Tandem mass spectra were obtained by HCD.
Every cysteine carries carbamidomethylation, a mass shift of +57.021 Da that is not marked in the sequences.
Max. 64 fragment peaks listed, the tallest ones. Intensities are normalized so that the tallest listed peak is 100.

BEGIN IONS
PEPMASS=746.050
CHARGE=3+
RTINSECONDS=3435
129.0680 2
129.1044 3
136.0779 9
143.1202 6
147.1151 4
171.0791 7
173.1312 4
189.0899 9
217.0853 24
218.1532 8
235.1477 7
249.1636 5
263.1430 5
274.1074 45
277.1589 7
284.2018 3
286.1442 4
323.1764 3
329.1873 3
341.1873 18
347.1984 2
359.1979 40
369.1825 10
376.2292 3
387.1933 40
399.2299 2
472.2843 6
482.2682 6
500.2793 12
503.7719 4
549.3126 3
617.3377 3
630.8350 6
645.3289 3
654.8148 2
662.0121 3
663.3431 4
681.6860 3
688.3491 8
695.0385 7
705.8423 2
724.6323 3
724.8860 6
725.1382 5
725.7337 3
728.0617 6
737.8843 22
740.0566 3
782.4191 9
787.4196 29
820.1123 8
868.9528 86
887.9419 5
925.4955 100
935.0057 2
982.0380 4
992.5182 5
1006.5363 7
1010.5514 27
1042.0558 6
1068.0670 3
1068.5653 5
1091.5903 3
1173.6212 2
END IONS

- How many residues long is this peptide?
  Residues: 20.

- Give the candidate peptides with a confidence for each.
  TDGIIYVVDSVDVDRLEEAK
P(correct): 99%

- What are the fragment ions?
  129.1044: y1-H2O, 136.0779: Y immonium, 147.1151: y1, 189.0899: a2, 217.0853: b2, 218.1532: y2, 235.1477: internal-YV-CO, 249.1636: internal-IY-CO, 263.1430: internal-YV, 274.1074: b3, 277.1589: internal-IY, 284.2018: internal-GII, 286.1442: internal-DGI, 329.1873: y3-H2O, 347.1984: y3, 359.1979: a4, 369.1825: b4-H2O, 376.2292: internal-IYV, 387.1933: b4, 399.2299: internal-DGII, 472.2843: a5, 482.2682: b5-H2O, 500.2793: b5, 630.8350: y11++, 645.3289: b6-H2O, 663.3431: b6, 688.3491: y12++, 737.8843: y13++, 740.0566: precursor-H2O+++, 787.4196: y14++, 868.9528: y15++, 925.4955: y16++, 982.0380: y17++, 1010.5514: y18++, 1068.0670: y19++, 1068.5653: y19++ iso1, 1173.6212: y10

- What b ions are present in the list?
  b2, b3, b4, b5 and b6.

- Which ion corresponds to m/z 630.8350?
  The peak at m/z 630.8350 comes from y11++, that is, the last 11 residues (SVDVDRLEEAK), charge 2+.

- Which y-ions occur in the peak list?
  y1, y2, y3, y10, y11, y12, y13, y14, y15, y16, y17, y18 and y19.